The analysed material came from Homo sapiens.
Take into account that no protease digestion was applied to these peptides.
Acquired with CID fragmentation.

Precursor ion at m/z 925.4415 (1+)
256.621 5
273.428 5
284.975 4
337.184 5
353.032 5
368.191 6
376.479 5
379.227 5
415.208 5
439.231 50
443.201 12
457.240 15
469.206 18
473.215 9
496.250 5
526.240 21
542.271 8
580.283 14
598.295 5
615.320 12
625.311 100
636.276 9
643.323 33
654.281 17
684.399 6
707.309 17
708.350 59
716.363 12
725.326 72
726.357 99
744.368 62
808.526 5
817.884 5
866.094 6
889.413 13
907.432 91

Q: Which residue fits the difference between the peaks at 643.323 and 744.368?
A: Subtraction gives 101.045, which matches the residue mass of threonine (T) (101.048).

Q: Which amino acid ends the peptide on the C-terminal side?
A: Tyrosine, symbol Y.

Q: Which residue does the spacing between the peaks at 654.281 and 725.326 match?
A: A difference of 71.045 is observed; it matches alanine (A), residue mass 71.037.

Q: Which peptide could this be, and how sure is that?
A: TVAGGAWTY, 0.99

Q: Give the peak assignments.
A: [(368.191, "b5-H2O"), (439.231, "b6-H2O"), (457.240, "b6"), (469.206, "y3"), (615.320, "a7"), (625.311, "b7-H2O"), (636.276, "y6-H2O"), (643.323, "b7"), (654.281, "y6"), (707.309, "y7-H2O"), (725.326, "y7"), (726.357, "b8-H2O"), (744.368, "b8"), (907.432, "p-H2O")]

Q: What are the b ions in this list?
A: b6, b7 and b8.